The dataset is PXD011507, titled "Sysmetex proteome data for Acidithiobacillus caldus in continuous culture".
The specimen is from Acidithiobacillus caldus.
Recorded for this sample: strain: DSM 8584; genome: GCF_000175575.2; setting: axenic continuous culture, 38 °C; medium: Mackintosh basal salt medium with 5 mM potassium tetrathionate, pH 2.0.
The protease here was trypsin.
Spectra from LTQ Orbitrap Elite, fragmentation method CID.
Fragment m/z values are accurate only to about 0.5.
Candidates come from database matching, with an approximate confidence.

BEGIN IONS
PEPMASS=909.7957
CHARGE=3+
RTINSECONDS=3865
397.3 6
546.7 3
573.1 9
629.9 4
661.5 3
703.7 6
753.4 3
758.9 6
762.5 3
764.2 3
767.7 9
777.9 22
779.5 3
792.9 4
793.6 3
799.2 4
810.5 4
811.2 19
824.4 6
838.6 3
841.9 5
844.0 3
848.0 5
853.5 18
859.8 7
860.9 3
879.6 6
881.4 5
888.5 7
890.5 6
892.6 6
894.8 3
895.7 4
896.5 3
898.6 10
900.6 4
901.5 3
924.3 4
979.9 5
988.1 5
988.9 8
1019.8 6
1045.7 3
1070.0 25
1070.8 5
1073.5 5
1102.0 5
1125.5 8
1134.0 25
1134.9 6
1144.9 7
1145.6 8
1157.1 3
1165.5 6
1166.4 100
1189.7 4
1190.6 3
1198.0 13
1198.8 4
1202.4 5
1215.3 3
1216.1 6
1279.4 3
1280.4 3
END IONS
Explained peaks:
- 573.1: y11^2 or b5-NH3
- 629.9: y12^2
- 661.5: y6
- 753.4: b6
- 762.5: y7
- 767.7: y14^2
- 853.5: a7 or y22^3
- 881.4: b7
- 988.1: y18^2
- 1070.0: y19^2
- 1134.0: b20^2 or y20^2
- 1198.0: y21^2
Sequence: GLYQQYQEAIQFNPGDLTLSEGKK, 0.99
Modified residues: none | Chemical formula: C122H187N31O40 | Explained intensity: 24% | Bonds covered: 8 of 23 | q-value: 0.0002